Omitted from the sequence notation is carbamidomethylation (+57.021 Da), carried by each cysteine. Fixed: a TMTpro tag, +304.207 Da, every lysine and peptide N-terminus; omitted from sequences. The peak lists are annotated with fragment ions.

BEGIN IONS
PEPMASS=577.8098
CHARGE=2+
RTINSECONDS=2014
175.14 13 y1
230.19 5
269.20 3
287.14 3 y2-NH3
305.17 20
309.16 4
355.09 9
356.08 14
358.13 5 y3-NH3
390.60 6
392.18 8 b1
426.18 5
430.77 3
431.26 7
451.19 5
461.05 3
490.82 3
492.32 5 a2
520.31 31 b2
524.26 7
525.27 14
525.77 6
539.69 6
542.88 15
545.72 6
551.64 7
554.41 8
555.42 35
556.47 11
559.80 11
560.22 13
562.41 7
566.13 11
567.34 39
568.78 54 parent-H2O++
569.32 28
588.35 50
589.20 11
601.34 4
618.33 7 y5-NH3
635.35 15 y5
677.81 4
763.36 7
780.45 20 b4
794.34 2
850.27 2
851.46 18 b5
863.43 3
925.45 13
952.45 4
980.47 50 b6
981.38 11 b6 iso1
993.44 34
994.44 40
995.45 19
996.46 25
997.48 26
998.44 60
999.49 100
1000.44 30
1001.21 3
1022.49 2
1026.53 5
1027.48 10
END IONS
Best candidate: SQPYAER
Estimated confidence: 99%
Monoisotopic mass: 1153.6052 Da | Error: -0.2 ppm | Bonds covered: 5 of 6 | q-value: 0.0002 | Protein match: 5-methyltetrahydropteroyltriglutamate--homocysteine methyltransferase (metE, A0A291QLD3) | Residues: 422-428 | Organism: Streptomyces formicae | Precursor neutral mass: 1153.605 Da | Residues whose order the peaks leave open: P3-Y4

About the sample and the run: The sample was sourced from Streptomyces formicae. Conditions of this sample: material: whole-cell biomass; medium: SFM agar; time: 5 days growth. Proteolysis was carried out with trypsin. Fragment spectra were generated by CID and measured on Orbitrap Eclipse. The fragment scans are low resolution (about ±0.5 m/z).